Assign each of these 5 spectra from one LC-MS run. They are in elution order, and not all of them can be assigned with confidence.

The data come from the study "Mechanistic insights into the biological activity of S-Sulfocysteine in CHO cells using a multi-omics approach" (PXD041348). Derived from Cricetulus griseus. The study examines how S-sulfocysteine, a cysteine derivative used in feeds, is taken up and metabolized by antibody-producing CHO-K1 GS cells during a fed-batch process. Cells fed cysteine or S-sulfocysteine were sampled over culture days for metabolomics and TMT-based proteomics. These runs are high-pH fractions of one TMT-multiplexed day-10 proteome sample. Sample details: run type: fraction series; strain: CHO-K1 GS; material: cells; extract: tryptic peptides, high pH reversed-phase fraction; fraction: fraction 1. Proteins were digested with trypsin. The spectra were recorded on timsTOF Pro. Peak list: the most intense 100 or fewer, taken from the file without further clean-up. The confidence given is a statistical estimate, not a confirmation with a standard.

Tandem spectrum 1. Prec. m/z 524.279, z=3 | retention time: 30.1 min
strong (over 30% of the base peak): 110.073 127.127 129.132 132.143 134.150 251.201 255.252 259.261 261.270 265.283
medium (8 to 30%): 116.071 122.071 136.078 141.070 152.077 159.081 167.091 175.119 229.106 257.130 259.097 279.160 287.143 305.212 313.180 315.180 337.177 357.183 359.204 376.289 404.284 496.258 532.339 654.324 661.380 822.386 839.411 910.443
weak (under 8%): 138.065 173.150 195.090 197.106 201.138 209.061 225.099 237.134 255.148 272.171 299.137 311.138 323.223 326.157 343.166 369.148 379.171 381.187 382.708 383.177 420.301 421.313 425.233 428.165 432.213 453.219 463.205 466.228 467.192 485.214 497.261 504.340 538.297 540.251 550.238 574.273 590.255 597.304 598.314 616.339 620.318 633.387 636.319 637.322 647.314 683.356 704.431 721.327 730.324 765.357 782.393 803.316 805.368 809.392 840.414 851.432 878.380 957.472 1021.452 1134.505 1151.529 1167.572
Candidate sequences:
1. [+304.2071]-VQEAGQGTHSPR, very high
Bond coverage: 11 of 11; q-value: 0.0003; Neutral mass: 1569.815 Da
Fragment matches: 110.073 -> imm. H; 127.127 -> tag reporter; 129.132 -> tag reporter; 132.143 -> tag reporter; 134.150 -> tag reporter; 175.119 -> y1; 255.148 -> y2-NH3; 272.171 -> y2; 305.212 -> intact tag; 359.204 -> y3; 376.289 -> a1; 383.177 -> y7-NH3++; 404.284 -> b1; 496.258 -> y4; 497.261 -> y4 isotope; 504.340 -> a2; 532.339 -> b2; 597.304 -> y5; 633.387 -> a3; 636.319 -> y6-H2O; 637.322 -> y6-H2O isotope; 654.324 -> y6; 661.380 -> b3; 765.357 -> y7-NH3; 782.393 -> y7; 822.386 -> y8-NH3; 839.411 -> y8; 840.414 -> y8 isotope; 910.443 -> y9; 1167.572 -> y11

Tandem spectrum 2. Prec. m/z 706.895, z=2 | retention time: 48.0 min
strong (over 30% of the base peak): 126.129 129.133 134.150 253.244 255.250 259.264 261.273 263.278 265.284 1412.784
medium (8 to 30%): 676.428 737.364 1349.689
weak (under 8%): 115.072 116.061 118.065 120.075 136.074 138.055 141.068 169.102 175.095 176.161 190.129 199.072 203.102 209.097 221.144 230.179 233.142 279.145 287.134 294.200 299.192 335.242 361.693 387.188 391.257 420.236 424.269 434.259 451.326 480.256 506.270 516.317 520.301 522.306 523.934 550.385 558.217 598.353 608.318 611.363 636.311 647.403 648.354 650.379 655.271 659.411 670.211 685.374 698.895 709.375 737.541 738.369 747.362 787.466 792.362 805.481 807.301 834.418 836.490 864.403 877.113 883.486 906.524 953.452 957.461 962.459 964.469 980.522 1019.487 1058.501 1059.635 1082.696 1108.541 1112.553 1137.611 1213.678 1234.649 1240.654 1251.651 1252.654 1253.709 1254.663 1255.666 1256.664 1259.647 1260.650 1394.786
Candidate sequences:
1. [+304.2071]-SDTEPQK[+304.2071], high
Bond coverage: 5 of 6; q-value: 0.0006; Neutral mass: 1411.775 Da
Fragment matches: 126.129 -> tag reporter; 129.133 -> tag reporter; 134.150 -> tag reporter; 451.326 -> y1; 608.318 -> b3; 659.411 -> y3-NH3; 676.428 -> y3; 737.364 -> b4; 738.369 -> b4 isotope; 787.466 -> y4-H2O; 805.481 -> y4; 834.418 -> b5; 906.524 -> y5; 962.459 -> b6; 1412.784 -> p

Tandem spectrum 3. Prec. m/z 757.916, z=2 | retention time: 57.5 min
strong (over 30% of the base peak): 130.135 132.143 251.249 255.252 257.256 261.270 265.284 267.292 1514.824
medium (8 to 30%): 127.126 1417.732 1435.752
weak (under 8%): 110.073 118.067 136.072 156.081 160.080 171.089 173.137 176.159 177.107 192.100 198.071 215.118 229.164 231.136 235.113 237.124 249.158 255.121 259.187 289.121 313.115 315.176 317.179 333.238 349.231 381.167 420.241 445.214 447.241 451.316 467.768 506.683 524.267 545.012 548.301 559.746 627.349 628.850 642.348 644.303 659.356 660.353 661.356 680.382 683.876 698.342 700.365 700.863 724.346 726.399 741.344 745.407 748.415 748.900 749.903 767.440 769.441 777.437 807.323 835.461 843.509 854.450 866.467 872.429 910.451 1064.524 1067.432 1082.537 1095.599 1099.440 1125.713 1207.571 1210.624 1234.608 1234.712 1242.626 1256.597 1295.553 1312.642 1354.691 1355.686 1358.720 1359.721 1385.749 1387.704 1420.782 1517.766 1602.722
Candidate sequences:
1. [+304.2071]-DQLSSNDK[+304.2071], high
Bond coverage: 6 of 7; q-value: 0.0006; Neutral mass: 1513.817 Da
Fragment matches: 127.126 -> tag reporter; 130.135 -> tag reporter; 132.143 -> tag reporter; 420.241 -> b1; 451.316 -> y1; 548.301 -> b2; 680.382 -> y3; 748.415 -> b4; 748.900 -> p-H2O++; 835.461 -> b5; 854.450 -> y5; 1064.524 -> b7; 1095.599 -> y7; 1514.824 -> p

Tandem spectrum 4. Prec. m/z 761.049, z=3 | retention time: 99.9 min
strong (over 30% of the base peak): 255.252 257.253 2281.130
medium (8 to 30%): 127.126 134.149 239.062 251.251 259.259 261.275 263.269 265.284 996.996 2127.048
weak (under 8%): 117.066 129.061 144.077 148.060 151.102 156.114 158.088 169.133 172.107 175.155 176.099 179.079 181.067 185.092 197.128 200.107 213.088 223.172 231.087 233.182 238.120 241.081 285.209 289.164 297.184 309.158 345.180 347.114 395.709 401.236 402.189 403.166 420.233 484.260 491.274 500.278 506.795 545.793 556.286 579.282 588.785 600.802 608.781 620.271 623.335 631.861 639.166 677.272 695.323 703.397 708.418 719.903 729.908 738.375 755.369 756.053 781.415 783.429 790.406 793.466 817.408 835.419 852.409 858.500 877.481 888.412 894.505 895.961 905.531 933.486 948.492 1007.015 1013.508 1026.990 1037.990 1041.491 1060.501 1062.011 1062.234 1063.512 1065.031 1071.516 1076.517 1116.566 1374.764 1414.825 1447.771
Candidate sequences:
1. [+304.2071]-FQAEIPDRLTEGESDNR, low
Neutral mass: 2280.125 Da
Fragment matches: 127.126 -> tag reporter; 134.149 -> tag reporter; 289.164 -> y2; 588.785 -> y10++; 620.271 -> y5; 729.908 -> b10-NH3++; 755.369 -> p-NH3+++; 895.961 -> b13++; 996.996 -> b15++; 1374.764 -> b9; 2281.130 -> p

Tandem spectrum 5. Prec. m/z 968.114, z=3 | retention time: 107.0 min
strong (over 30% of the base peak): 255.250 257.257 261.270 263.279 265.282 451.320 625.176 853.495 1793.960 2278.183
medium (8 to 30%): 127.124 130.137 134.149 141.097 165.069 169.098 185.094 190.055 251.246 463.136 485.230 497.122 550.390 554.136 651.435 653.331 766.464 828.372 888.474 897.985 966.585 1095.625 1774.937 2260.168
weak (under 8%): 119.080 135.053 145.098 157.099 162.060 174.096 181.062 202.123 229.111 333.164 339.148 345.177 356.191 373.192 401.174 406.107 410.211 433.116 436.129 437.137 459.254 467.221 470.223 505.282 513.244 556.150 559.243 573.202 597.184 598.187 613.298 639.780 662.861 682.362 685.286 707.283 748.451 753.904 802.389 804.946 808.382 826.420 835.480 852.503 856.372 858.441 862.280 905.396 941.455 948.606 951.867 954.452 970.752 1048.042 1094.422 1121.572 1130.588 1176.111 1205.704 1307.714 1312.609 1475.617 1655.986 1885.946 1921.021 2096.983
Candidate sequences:
1. [+42.0106]-M[+15.9949]M[+15.9949]C[+57.0215]GAPSATQPATAETQEISDTVK[+304.2071], very high
Bond coverage: 12 of 23; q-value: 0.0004; Neutral mass: 2901.320 Da
Fragment matches: 127.124 -> tag reporter; 130.137 -> tag reporter; 134.149 -> tag reporter; 157.099 -> internal PS-CO; 162.060 -> a1; 169.098 -> internal AP; 185.094 -> internal PS; 190.055 -> b1; 436.129 -> internal M[+15.9949]C[+57.0215]GA; 451.320 -> y1; 470.223 -> internal PATAE; 497.122 -> b3; 550.390 -> y2; 554.136 -> b4; 597.184 -> a5; 598.187 -> a5 isotope; 625.176 -> b5; 651.435 -> y3; 662.861 -> y9++; 748.451 -> y4-H2O; 753.904 -> y11-H2O++; 766.464 -> y4; 835.480 -> y5-H2O; 853.495 -> y5; 862.280 -> b8-H2O; 888.474 -> y14-H2O++; 1095.625 -> y7; 1130.588 -> y19-H2O++; 1307.714 -> y9-NH3; 1793.960 -> y14; 2260.168 -> y19-H2O; 2278.183 -> y19